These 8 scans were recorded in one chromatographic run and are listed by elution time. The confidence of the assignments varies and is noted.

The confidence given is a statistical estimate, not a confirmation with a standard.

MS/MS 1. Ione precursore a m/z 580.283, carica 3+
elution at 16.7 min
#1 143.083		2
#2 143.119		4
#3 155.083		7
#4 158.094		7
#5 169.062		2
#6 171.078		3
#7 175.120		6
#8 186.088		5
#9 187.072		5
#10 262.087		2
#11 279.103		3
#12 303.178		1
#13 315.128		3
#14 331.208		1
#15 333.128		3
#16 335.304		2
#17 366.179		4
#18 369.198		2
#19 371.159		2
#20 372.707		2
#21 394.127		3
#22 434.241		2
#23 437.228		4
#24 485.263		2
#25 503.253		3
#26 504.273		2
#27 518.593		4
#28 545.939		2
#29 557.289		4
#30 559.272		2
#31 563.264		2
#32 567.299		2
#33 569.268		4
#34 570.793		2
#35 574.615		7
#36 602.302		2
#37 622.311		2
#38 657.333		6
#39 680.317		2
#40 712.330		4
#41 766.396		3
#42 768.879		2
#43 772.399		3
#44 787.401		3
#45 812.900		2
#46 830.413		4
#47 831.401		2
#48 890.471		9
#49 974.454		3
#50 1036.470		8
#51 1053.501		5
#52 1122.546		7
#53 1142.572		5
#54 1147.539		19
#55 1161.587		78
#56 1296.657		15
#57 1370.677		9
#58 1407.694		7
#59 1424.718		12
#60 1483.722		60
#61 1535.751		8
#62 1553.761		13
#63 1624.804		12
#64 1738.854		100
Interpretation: not identified

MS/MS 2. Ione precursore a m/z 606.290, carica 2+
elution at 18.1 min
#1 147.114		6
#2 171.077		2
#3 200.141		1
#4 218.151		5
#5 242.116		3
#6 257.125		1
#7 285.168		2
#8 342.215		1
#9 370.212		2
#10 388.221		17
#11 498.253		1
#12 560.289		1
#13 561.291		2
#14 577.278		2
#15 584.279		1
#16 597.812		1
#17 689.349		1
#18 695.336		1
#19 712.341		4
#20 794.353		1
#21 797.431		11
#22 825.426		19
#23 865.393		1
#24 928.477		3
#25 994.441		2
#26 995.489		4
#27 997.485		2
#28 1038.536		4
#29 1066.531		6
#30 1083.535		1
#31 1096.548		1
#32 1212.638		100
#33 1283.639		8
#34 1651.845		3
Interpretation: DVC(cam)K(me)NYAEAK
Confidence: about even, 40%
Peak annotations:
| m/z | ion |
|---|---|
| 147.114 | y1 |
| 218.151 | y2 |
| 695.336 | y6 |
| 997.485 | y8 |
| 1096.548 | y9 |
| 794.353 | b6 |
| 865.393 | b7 |
| 994.441 | b8 |
| 200.141 | y2-H2O |

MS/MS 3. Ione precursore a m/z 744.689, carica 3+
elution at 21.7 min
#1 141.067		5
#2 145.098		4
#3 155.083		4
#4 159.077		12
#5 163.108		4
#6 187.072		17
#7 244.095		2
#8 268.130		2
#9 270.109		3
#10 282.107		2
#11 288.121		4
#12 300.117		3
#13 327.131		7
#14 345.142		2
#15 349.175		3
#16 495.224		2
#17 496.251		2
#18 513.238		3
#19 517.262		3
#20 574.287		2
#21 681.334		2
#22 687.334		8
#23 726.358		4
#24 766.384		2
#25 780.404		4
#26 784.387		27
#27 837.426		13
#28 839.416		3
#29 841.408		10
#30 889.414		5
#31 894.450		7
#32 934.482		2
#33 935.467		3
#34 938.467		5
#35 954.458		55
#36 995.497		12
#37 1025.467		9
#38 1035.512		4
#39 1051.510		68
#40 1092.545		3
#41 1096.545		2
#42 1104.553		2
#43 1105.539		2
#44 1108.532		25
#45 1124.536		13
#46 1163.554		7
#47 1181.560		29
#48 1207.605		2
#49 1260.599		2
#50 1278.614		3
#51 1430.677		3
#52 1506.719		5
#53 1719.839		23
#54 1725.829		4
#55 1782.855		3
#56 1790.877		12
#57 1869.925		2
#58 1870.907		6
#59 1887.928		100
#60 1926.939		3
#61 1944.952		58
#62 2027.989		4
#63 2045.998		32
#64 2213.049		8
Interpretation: unknown

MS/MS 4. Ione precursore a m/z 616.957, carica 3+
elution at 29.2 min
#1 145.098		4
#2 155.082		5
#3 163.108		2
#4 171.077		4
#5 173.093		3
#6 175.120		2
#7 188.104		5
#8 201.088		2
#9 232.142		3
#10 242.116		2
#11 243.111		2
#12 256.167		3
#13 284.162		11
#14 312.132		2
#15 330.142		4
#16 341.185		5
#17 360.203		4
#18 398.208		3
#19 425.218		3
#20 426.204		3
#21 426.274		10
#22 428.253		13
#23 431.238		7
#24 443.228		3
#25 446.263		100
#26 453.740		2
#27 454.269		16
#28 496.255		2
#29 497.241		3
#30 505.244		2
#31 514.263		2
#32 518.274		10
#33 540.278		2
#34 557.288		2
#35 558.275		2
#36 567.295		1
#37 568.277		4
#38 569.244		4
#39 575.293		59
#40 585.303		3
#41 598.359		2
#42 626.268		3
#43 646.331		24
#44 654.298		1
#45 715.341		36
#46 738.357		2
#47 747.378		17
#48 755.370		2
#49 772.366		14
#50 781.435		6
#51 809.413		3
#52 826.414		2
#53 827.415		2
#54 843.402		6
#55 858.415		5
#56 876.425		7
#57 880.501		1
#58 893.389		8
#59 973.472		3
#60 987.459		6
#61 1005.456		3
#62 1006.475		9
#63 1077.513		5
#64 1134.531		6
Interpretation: AGNSLAASTAEETAGSAQGR
Confidence: highly likely, 90%
Explained intensity: 39%
Peak annotations:
| m/z | ion |
|---|---|
| 175.120 | y1 |
| 232.142 | y2 |
| 360.203 | y3 |
| 431.238 | y4 |
| 518.274 | y5 |
| 575.293 | y6 |
| 646.331 | y7 |
| 747.378 | y8 |
| 876.425 | y9 |
| 1005.456 | y10 |
| 243.111 | b3 |
| 330.142 | b4 |
| 443.228 | b5 |
| 514.263 | b6 |
| 585.303 | b7 |
| 973.472 | b11 |
| 557.288 | y6-H2O |
| 558.275 | y6-NH3 |
| 858.415 | y9-H2O |
| 987.459 | y10-H2O |
| 312.132 | b4-H2O |
| 425.218 | b5-H2O |
| 426.204 | b5-NH3 |
| 496.255 | b6-H2O |
| 497.241 | b6-NH3 |
| 567.295 | b7-H2O |
| 568.277 | b7-NH3 |
| 755.370 | b9-H2O |
| 826.414 | b10-H2O |
| 256.167 | int(LAA) |
| 827.415 | b10-H2O+i |

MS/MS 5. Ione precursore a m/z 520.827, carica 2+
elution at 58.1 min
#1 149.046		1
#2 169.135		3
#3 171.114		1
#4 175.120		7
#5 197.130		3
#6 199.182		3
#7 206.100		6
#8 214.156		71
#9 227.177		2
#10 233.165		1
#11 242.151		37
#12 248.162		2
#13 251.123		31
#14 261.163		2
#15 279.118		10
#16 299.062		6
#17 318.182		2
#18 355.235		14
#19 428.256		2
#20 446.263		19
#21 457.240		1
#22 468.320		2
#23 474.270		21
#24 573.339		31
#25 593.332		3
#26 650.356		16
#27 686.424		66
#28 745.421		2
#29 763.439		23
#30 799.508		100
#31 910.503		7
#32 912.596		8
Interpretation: (cam)-ALILVGLER
Confidence: highly likely, 85%
Explained intensity: 72%
Peak annotations:
| m/z | ion |
|---|---|
| 175.120 | y1 |
| 474.270 | y4 |
| 573.339 | y5 |
| 686.424 | y6 |
| 799.508 | y7 |
| 912.596 | y8 |
| 242.151 | b2 |
| 355.235 | b3 |
| 468.320 | b4 |
| 457.240 | y4-NH3 |
| 214.156 | a2 |
| 171.114 | int(GL) |
| 199.182 | int(LI-CO) |
| 227.177 | int(LI) |

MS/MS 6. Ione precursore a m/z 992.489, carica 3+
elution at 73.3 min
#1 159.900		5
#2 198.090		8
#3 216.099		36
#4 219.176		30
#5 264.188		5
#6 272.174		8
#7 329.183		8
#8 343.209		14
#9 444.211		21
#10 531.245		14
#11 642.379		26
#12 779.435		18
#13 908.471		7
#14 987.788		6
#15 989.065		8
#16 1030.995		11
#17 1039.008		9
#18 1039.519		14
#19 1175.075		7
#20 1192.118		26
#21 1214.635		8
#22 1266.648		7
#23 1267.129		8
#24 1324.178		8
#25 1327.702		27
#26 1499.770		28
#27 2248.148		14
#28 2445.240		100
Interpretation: (cam)-TGLDSPTGIDFSDITANSFTVHWIAPR
Confidence: about even, 40%
Peak annotations:
| m/z | ion |
|---|---|
| 272.174 | y2 |
| 343.209 | y3 |
| 642.379 | y5 |
| 779.435 | y6 |
| 1327.702 | y11 |
| 1499.770 | y13 |
| 1039.008 | y18(2+) |
| 2445.240 | y22 |
| 1266.648 | y23(2+) |
| 216.099 | b2 |
| 329.183 | b3 |
| 444.211 | b4 |
| 531.245 | b5 |
| 198.090 | b2-H2O |
| 1039.519 | y18(2+)+i |

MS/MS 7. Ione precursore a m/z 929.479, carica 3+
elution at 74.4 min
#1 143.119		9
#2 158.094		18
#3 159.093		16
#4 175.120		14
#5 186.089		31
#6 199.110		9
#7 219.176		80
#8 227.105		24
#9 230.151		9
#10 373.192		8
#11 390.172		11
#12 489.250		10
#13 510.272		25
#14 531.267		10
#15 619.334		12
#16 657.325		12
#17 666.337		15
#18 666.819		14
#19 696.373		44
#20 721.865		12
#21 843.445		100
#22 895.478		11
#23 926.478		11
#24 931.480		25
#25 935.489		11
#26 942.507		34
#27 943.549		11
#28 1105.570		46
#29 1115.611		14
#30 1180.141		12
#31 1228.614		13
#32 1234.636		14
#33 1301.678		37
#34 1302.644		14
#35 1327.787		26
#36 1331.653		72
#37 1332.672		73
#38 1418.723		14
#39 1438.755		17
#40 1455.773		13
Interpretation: no confident match

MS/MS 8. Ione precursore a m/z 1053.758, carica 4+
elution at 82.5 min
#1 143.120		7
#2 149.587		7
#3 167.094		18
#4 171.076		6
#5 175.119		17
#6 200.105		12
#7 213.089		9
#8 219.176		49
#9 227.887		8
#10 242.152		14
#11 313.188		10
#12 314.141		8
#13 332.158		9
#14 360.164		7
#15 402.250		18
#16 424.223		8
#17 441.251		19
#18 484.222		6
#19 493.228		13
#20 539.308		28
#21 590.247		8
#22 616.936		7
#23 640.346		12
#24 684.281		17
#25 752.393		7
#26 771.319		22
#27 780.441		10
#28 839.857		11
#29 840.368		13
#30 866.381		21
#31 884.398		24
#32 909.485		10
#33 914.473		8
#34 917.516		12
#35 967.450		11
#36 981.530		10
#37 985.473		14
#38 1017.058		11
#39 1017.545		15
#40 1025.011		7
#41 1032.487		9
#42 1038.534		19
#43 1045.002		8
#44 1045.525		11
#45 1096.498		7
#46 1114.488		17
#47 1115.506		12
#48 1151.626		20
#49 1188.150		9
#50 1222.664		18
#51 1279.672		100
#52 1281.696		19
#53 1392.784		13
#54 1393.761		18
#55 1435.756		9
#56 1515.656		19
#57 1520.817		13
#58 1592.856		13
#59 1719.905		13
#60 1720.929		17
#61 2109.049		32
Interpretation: (cam)-HSLEC(cam)SLTETESNYC(cam)AQLAQIQAQIGALEEQLHQVR
Confidence: less likely, 25%
Not ruled out: H(cam)SLEC(cam)SLTETESNYC(cam)AQLAQIQAQIGALEEQLHQVR (less likely, 10%)
These differ only in where the modification sits.
Peak annotations, taking the likeliest candidate:
| m/z | ion |
|---|---|
| 175.119 | y1 |
| 402.250 | y3 |
| 539.308 | y4 |
| 780.441 | y6 |
| 909.485 | y7 |
| 1038.534 | y8 |
| 1151.626 | y9 |
| 1222.664 | y10 |
| 1279.672 | y11 |
| 640.346 | y11(2+) |
| 1392.784 | y12 |
| 1520.817 | y13 |
| 1719.905 | y15 |
| 684.281 | b5 |
| 771.319 | b6 |
| 884.398 | b7 |
| 493.228 | b8(2+) |
| 1114.488 | b9 |
| 752.393 | y13-NH3(2+) |
| 866.381 | b7-H2O |
| 967.450 | b8-H2O |
| 484.222 | b8-H2O(2+) |
| 1096.498 | b9-H2O |
| 167.094 | a1 |
| 200.105 | int(AQ) |
| 242.152 | int(QL) |
| 313.188 | int(AQL) |
| 441.251 | int(QLAQ) |

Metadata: Taxonomy: Homo sapiens. The sample: material: laser-microdissected glomeruli (FFPE kidney biopsy); clinical group: dense deposit disease. Digested with trypsin.